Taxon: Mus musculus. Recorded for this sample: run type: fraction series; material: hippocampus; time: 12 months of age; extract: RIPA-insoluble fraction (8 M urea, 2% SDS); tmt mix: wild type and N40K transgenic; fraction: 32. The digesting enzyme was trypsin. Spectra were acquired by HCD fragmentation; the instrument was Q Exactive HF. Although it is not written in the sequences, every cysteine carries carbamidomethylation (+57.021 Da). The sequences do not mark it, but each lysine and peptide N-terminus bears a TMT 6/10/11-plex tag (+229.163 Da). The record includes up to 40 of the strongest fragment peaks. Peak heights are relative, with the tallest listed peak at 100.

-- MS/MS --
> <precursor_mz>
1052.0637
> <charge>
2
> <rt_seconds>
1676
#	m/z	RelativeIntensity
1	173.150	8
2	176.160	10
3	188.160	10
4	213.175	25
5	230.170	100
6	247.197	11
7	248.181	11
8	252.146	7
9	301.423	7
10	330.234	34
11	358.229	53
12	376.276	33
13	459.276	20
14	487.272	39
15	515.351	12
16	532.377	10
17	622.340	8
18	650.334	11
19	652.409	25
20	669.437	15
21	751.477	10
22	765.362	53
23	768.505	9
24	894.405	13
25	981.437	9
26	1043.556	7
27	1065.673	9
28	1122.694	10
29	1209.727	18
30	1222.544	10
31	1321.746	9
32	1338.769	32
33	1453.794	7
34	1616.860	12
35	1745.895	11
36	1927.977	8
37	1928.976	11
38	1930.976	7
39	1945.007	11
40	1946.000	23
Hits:
* QEYDESGPSIVHRK - very high
Modifications: only the fixed ones
Molecular formula: C86[13C]8H149N23[15N]2O29
Calculated mass: 2102.1162 Da
Explained intensity: 79%
Backbone bonds with an ion: 12 of 13
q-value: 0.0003
Precursor neutral mass: 2102.113 Da
Order not shown by the fragments: P8-S9
Peak labels:
* 230.170 = whole tag
* 330.234 = a1
* 358.229 = b1
* 376.276 = y1
* 459.276 = a2
* 487.272 = b2
* 515.351 = y2-NH3
* 532.377 = y2
* 622.340 = a3
* 650.334 = b3
* 652.409 = y3-NH3
* 669.437 = y3
* 751.477 = y4-NH3
* 765.362 = b4
* 768.505 = y4
* 894.405 = b5
* 981.437 = b6
* 1043.556 = precursor-NH3²⁺
* 1065.673 = y7
* 1122.694 = y8
* 1209.727 = y9
* 1222.544 = b9
* 1321.746 = y10-NH3
* 1338.769 = y10
* 1453.794 = y11
* 1616.860 = y12
* 1745.895 = y13